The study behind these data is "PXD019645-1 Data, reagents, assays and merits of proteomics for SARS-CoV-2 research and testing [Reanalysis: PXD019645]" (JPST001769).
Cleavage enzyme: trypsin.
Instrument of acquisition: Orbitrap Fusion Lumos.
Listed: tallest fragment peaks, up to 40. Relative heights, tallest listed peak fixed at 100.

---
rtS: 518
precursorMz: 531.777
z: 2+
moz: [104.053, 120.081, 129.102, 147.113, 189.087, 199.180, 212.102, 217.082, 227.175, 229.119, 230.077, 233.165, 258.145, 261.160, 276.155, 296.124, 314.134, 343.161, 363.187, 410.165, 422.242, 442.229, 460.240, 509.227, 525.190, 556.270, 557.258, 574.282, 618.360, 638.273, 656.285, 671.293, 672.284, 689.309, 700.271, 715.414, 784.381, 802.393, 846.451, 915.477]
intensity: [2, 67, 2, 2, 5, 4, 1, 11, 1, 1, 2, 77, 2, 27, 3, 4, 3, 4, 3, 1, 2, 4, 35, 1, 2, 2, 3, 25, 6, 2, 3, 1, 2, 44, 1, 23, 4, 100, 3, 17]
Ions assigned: 147.11 y1 +K, 276.16 y2 +E, 363.19 y3 +S, 460.24 y4 +P, 574.28 y5 +N, 689.31 y6 +D, 802.39 y7 +I, 915.48 y8 +L, 261.16 b2 +FL, 129.10 y1-H2O, 258.15 y2-H2O, 442.23 y4-H2O, 556.27 y5-H2O, 557.26 y5-NH3, 671.29 y6-H2O, 672.28 y6-NH3, 784.38 y7-H2O, 233.17 a2, 199.18 internal LI-CO, 212.10 internal NP, 227.18 internal LI, 229.12 internal ID, 230.08 internal DN, 296.12 internal PSE-H2O, 314.13 internal PSE, 343.16 internal IDN, 120.08 F immonium
Putative peptide: FLIDNPSEK, probability 0.99
Mods: none
Cleavages seen: 8 of 8
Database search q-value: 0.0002
Precursor neutral mass: 1061.539 Da
Order taken from the database: none
Probable co-eluting peptide: SEMPPVQFK (2+, m/z 531.77): 217.08 b2, 422.24 y3, 618.36 y5, 715.41 y6, 846.45 y7